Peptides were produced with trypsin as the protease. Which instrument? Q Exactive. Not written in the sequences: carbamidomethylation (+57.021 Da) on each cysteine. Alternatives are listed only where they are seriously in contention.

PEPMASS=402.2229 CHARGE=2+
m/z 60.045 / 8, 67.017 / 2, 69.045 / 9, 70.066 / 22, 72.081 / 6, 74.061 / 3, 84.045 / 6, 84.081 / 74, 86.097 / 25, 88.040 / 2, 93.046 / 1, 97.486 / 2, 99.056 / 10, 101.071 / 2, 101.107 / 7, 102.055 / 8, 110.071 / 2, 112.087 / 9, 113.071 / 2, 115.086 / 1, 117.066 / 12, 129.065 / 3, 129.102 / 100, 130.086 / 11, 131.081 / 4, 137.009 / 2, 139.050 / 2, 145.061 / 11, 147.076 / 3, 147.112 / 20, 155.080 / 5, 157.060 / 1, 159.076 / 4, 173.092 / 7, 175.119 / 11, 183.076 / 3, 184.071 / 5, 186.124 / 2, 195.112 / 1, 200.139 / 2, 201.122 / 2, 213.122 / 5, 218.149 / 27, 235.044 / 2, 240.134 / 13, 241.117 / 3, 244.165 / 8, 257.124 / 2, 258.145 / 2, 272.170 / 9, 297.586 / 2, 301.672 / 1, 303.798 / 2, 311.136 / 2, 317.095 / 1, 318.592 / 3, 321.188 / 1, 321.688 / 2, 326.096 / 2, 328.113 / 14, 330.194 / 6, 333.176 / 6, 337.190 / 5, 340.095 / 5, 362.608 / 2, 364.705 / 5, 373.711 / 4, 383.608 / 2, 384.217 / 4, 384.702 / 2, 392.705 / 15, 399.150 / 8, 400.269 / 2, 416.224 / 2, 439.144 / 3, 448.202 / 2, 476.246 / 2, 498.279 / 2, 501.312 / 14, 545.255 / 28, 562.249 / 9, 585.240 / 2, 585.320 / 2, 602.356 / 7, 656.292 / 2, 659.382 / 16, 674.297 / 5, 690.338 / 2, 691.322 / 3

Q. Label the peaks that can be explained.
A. 129.102 [y1-H2O] | 84.081 [imm K-NH3] | 70.066 [imm P] | 147.112 [y1] | 659.382 [y6] | 501.312 [y4] | 117.066 [a2] | 130.086 [y1-NH3] | 145.061 [b2] | 112.087 [imm R-NH3] | 60.045 [imm S] | 244.165 [y2] | 101.107 [imm K] | 602.356 [y5] | 330.194 [y6^2] | 184.071 [b3-H2O] | 364.705 [y7-H2O^2] | 373.711 [y7^2] | 74.061 [imm T] | 400.269 [y3] | 416.224 [GTTR internal] | 321.188 [y6-H2O^2]

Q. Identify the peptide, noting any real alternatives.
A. GSGTTRPK
How sure: 0.99

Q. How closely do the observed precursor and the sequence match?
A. The theoretical value, m/z 402.2221, yields a relative error of +1.9 ppm.